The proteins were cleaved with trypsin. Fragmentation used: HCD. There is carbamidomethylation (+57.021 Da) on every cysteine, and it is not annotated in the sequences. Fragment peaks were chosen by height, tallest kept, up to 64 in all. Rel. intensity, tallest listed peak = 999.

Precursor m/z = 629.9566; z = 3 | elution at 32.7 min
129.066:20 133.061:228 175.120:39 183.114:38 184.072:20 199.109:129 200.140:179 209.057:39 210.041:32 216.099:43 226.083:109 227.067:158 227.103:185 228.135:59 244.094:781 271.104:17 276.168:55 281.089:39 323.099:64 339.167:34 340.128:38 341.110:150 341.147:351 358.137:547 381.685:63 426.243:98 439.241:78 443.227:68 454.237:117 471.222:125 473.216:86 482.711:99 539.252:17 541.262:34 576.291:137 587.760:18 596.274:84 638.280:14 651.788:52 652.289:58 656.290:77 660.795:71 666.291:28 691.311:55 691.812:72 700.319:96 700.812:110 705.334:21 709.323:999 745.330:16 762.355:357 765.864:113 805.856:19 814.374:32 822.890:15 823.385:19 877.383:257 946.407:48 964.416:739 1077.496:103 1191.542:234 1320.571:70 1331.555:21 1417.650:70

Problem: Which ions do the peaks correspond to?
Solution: 175.120 [y1] | 276.168 [y2] | 576.291 [y4] | 705.334 [y5] | 762.355 [y6] | 381.685 [y6^2+] | 877.383 [y7] | 964.416 [y8] | 482.711 [y8^2+] | 1077.496 [y9] | 539.252 [y9^2+] | 1191.542 [y10] | 596.274 [y10^2+] | 660.795 [y11^2+] | 1417.650 [y12] | 709.323 [y12^2+] | 765.864 [y13^2+] | 822.890 [y14^2+] | 244.094 [b2] | 358.137 [b3] | 471.222 [b4] | 745.330 [y6-NH3] | 946.407 [y8-H2O] | 587.760 [y10-NH3^2+] | 651.788 [y11-H2O^2+] | 652.289 [y11-NH3^2+] | 700.319 [y12-H2O^2+] | 700.812 [y12-NH3^2+] | 814.374 [y14-NH3^2+] | 226.083 [b2-H2O] | 227.067 [b2-NH3] | 340.128 [b3-H2O] | 341.110 [b3-NH3] | 216.099 [a2] | 443.227 [a4] | 199.109 [internal PE-CO] | 200.140 [internal NL-CO] | 227.103 [internal PE] | 228.135 [internal NL] | 341.147 [internal PEN] | 541.262 [internal PENIS] | 656.290 [internal PENISN[Deamidated]] | 823.385 [y14^2+ isotope]

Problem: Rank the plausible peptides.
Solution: DQNLPENISN[Deamidated]GEHYTR
Confidence in the match: 99%

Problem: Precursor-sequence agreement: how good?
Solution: The theoretical value, m/z 629.9538, yields a relative error of +4.5 ppm.

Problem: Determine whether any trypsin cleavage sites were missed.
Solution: It has none.

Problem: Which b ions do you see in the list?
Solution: b2, b3 and b4.

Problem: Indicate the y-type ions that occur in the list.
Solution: y1, y2, y4, y5, y6, y7, y8, y9, y10, y11, y12, y13 and y14.